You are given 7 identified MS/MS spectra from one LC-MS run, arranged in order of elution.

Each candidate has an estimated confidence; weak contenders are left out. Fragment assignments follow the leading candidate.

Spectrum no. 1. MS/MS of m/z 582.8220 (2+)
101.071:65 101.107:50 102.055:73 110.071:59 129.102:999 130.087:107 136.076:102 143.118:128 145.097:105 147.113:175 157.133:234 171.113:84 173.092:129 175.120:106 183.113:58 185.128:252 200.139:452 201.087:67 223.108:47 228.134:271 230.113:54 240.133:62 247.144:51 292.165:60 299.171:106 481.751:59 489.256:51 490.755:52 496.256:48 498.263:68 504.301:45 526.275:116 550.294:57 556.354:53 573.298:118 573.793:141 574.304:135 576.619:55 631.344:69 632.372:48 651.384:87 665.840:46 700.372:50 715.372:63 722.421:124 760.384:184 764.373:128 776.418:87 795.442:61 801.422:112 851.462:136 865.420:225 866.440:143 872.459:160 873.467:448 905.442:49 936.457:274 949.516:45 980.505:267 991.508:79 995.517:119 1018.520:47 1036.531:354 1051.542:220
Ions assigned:
101.107  a1
102.055  E immonium
129.102  y1-H2O
130.087  y1-NH3
136.076  Y immonium
147.113  y1
292.165  b2
574.304  p-NH3++
631.344  y6
760.384  y7
873.467  y8
905.442  b8
1018.520  b9
1036.531  y9
Match: KYIEENAGLK, good, 90%
Mass error: +9.3 ppm; Observed mass: 1163.629 Da
Another precursor seems to contribute: NLATSQM[Oxidation]VQR/2 at m/z 582.30, with y1 175.120, b2 228.134, b3 299.171, y6 764.373, y7 865.420, y8 936.457

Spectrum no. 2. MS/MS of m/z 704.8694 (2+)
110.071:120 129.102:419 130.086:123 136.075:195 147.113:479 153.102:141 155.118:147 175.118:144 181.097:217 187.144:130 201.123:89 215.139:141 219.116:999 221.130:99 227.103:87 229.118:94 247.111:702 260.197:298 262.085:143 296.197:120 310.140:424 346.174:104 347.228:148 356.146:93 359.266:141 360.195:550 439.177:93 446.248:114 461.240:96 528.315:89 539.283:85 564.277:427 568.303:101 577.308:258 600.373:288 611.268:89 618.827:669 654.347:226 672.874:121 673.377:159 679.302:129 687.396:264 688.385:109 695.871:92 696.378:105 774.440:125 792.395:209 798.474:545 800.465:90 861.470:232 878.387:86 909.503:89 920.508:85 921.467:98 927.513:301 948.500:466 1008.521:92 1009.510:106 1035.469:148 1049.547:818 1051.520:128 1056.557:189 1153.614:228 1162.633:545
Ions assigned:
129.102  y1-H2O
130.086  y1-NH3
147.113  y1
187.144  internal-LT-CO
201.123  internal-SL
215.139  internal-LT
219.116  a2
247.111  b2
260.197  y2
296.197  b3-CH4SO
347.228  y3
360.195  b3
461.240  b4
600.373  y6
672.874  p-CH4SO++
673.377  p-CH4SO++ isotope
695.871  p-H2O++
696.378  p-H2O++ isotope
774.440  y8
861.470  y9
948.500  y10
1049.547  y11
1162.633  y12
Match: M[Oxidation]VLTSSSSPGVSLK, firm, 99%
Mass error: -2.6 ppm; Observed mass: 1407.724 Da

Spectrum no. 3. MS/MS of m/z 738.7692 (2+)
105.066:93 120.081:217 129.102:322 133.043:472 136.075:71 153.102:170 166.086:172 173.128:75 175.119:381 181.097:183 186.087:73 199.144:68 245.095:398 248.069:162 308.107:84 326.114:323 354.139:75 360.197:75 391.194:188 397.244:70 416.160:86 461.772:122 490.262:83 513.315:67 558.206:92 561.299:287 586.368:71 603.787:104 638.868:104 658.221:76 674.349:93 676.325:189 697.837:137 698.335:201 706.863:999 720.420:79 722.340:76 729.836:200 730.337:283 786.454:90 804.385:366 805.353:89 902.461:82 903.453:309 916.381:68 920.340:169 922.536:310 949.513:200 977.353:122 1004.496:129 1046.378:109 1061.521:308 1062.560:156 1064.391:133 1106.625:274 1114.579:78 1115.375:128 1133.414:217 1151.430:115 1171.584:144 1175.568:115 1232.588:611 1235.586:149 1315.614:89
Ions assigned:
120.081  F immonium
133.043  C(cam) immonium
166.086  y1
308.107  y2-H2O
326.114  y2
920.340  b7
977.353  b8
1046.378  b9-H2O
1064.391  b9
1133.414  b10-H2O
1151.430  b10
Match: VC[Carbamidomethyl]THC[Carbamidomethyl]FDGSSC[Carbamidomethyl]F, good, 90%
Mass error: -2.0 ppm; Observed mass: 1475.524 Da

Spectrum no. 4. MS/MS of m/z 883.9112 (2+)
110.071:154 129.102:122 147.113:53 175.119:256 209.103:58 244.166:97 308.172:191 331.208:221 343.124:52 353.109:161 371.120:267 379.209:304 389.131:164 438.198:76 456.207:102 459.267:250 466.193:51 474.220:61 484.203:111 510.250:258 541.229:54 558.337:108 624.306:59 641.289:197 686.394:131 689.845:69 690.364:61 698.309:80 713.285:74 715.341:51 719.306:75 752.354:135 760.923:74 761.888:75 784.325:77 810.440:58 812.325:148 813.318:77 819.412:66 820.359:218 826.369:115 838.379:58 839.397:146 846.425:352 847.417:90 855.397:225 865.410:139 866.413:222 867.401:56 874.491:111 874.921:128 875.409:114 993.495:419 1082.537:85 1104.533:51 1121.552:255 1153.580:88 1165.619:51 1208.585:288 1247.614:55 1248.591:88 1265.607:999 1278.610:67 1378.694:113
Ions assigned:
175.119  y1
331.208  y3
371.120  b4-H2O
389.131  b4
459.267  y4
484.203  b5-H2O
541.229  b6-H2O
558.337  y5
624.306  y11-H2O++
686.394  y6
689.845  y12++
846.425  y7
993.495  y8
1104.533  y9-NH3
1121.552  y9
1208.585  y10
1248.591  y11-NH3
1265.607  y11
1378.694  y12
Match: EDGSIGSQFC[Carbamidomethyl]QVQGVR, firm, 99%
Mass error: +1.4 ppm; Observed mass: 1765.808 Da

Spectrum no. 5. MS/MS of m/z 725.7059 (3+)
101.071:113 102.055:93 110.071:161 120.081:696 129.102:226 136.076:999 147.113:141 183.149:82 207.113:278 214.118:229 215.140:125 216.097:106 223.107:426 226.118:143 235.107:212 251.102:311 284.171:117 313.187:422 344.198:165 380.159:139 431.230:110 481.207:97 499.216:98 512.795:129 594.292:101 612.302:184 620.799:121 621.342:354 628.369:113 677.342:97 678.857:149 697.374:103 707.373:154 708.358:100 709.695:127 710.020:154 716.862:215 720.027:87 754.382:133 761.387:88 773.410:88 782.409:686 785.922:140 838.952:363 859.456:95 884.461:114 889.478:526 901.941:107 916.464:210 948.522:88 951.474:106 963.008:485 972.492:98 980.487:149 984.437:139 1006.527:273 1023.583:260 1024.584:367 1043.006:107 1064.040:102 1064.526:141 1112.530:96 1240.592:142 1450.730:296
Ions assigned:
101.071  Q immonium
102.055  E immonium
110.071  H immonium
120.081  F immonium
129.102  y1-H2O
136.076  Y immonium
147.113  y1
207.113  internal-SF-CO
215.140  internal-TL
223.107  a2
235.107  internal-SF
251.102  b2
284.171  y2
380.159  b3-H2O
481.207  b4-H2O
499.216  b4
594.292  b5-H2O
612.302  b5
620.799  y12++
677.342  y13++
707.373  b6-H2O
716.862  y14-H2O++
720.027  p-NH3+++
754.382  y7
782.409  b15++
838.952  y16++
889.478  y17++
901.941  b17-H2O++
963.008  y18++
984.437  y9
1006.527  y19++
1112.530  y10
1240.592  y12
1450.730  y14
Match: YSFTLLPLGAKDDAAEQAHK, firm, 99%
Mass error: -2.3 ppm; Observed mass: 2174.096 Da

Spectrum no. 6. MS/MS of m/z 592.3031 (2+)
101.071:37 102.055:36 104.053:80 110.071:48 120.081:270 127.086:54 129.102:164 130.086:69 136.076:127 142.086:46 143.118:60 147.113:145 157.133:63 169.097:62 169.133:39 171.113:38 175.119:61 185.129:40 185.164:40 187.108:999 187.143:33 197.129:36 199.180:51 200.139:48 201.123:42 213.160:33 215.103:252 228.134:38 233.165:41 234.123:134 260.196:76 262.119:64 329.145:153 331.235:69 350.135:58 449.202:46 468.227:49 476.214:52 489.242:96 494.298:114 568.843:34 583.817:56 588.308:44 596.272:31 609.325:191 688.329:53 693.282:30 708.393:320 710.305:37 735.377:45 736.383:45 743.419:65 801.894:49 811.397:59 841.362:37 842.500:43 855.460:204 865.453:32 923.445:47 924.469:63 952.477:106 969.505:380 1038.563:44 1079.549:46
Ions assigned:
120.081  F immonium
129.102  y1-H2O
130.086  y1-NH3
136.076  Y immonium
147.113  y1
157.133  internal-AI-CO
185.129  internal-AI
187.108  a2
215.103  b2
234.123  internal-NF-CO
260.196  y2
262.119  internal-NF
329.145  b3
331.235  y3
350.135  internal-DYA
449.202  internal-VDYA
476.214  b4
494.298  y4
609.325  y5
708.393  y6
855.460  y7
952.477  y8-NH3
969.505  y8
Match: DVNFVDYAIK, firm, 99%
Mass error: -0.4 ppm; Observed mass: 1182.592 Da

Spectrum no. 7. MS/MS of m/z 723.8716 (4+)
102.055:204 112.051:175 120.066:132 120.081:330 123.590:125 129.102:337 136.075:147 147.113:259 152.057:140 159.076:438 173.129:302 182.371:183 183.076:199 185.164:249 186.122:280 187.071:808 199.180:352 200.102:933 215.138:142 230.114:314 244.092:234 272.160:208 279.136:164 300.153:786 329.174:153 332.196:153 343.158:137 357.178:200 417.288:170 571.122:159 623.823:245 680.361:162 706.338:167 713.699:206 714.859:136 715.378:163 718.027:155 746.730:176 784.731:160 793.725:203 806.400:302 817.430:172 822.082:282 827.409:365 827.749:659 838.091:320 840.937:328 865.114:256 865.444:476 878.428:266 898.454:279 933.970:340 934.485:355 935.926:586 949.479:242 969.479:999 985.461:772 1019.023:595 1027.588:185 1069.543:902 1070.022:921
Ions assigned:
102.055  E immonium
120.081  F immonium
159.076  a2
187.071  b2
244.092  internal-ADG
272.160  a3
300.153  b3
357.178  internal-LEN
806.400  y7
827.409  y23+++
827.749  y23+++ isotope
840.937  y15++
865.114  y24+++
865.444  y24+++ isotope
878.428  b17-NH3++
898.454  y16++
933.970  y17++
934.485  y8
969.479  y18++
1019.023  y19++
1069.543  y20++
Match: DALLENVTVAADGKIDFADKSVTENTR, good, 90%
Mass error: +2.1 ppm; Source protein: Phosphoenolpyruvate carboxykinase (ATP) (pckA, A6LFQ4); Observed mass: 2891.457 Da

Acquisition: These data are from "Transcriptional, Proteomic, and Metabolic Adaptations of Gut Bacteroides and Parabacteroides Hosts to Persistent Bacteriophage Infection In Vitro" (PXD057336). Proteins were cut into peptides with trypsin. Instrument: Orbitrap Exploris 480 (fragmentation by HCD).